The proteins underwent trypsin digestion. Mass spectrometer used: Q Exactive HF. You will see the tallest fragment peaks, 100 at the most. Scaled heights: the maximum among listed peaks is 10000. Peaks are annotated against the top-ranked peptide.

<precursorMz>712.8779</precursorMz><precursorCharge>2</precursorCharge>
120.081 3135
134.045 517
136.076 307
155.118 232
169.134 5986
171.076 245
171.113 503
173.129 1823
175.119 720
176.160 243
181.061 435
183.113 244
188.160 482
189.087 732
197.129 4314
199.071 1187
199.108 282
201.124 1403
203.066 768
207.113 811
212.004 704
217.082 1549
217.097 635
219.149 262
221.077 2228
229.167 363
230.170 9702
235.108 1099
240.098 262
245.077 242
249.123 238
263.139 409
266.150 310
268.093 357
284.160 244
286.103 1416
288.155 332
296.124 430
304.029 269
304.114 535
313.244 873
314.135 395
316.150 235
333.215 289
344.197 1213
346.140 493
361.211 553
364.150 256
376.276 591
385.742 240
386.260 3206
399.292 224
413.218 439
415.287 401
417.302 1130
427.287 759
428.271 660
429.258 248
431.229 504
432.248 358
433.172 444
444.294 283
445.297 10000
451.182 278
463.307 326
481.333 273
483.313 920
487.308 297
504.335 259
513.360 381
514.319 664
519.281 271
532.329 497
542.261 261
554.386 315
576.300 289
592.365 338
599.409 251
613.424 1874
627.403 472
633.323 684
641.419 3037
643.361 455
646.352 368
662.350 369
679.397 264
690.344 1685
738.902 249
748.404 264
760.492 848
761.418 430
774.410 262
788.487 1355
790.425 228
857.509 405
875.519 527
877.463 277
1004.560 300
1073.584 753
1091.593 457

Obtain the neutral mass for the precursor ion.
M = (m/z − 1.00728) × 2 = 1423.741 Da.

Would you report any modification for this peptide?
Yes. Modification(s): a TMT 6/10/11-plex tag on K2.

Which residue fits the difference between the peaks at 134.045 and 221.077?
Spacing 87.032 -> serine (S), residue mass 87.032.

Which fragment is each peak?
134.045 y1 +D | 221.077 y2 +S | 445.297 b2 +SK[+229.1629] | 641.419 b4 +PV | 788.487 b5 +F | 875.519 b6 +S | 1004.560 b7 +E | 1091.593 b8 +S | 203.066 y2-H2O | 316.150 y3-H2O | 427.287 b2-H2O | 428.271 b2-NH3 | 385.742 b5-H2O++ | 857.509 b6-H2O | 429.258 b6-H2O++ | 1073.584 b8-H2O | 417.302 a2 | 613.424 a4 | 760.492 a5 | 286.103 SES-H2O internal | 288.155 SLS internal | 304.114 SES internal | 344.197 PVF internal | 346.140 FSE-H2O internal | 364.150 FSE internal | 431.229 PVFS internal | 451.182 FSES internal | 554.386 K[+229.1629]PV internal | 120.081 immonium F | 230.170 intact tag

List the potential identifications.
1) SK[+229.1629]PVFSESLSD (prob. 0.99)

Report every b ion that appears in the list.
b2, b4, b5, b6, b7 and b8.